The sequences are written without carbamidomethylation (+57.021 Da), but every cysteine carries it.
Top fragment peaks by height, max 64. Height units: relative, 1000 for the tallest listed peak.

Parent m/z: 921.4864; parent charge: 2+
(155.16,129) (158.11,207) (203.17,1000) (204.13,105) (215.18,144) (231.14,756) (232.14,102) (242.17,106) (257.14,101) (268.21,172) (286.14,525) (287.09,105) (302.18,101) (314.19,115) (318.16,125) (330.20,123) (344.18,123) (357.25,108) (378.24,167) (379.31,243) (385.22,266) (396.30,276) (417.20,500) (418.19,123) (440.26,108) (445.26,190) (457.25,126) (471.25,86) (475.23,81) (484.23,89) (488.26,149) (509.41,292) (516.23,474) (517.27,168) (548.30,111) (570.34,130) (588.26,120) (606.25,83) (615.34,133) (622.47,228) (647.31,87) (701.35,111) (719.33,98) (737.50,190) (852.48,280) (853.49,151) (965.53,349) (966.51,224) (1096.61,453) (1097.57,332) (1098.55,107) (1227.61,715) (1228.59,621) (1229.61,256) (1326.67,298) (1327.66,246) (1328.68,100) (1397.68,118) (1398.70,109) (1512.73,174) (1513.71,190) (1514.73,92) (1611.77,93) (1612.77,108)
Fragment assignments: {"155.16": "y(1) +K(+8.01)", "268.21": "y(2) +L", "396.30": "y(3) +Q", "509.41": "y(4) +L", "622.47": "y(5) +L", "737.50": "y(6) +D", "852.48": "y(7) +D", "965.53": "y(8) +L", "1096.61": "y(9) +M", "1227.61": "y(10) +M", "1326.67": "y(11) +V", "1397.68": "y(12) +A", "1512.73": "y(13) +D", "1611.77": "y(14) +V", "231.14": "b(2) +MV", "330.20": "b(3) +V", "445.26": "b(4) +D", "516.23": "b(5) +A", "615.34": "b(6) +V", "378.24": "y(3)-H2O", "379.31": "y(3)-NH3", "203.17": "a(2)", "302.18": "a(3)", "417.20": "a(4)", "488.26": "a(5)", "517.27": "b(5) M+1", "853.49": "y(7) M+1", "966.51": "y(8) M+1", "1097.57": "y(9) M+1", "1228.59": "y(10) M+1", "1327.66": "y(11) M+1", "1398.70": "y(12) M+1", "1513.71": "y(13) M+1", "1612.77": "y(14) M+1"}
Assignment: MVVDAVMMLDDLLQLK(+8.01) [0.99]
Modifications: a heavy SILAC label on K16; Elemental formula: C74[13C]6H140N16[15N]2O24S3; Explained intensity: 71%; Bonds covered: 14 of 15; Protein: T-complex protein 1 subunit eta (CCT7, Q99832); Location: 178-193; Organism: Homo sapiens

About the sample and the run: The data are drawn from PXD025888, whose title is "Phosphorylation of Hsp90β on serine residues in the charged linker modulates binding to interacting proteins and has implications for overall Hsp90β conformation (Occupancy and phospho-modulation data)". The sample material stems from Homo sapiens. Recorded on Orbitrap Fusion. Expect fragment mass errors of up to 0.5 m/z.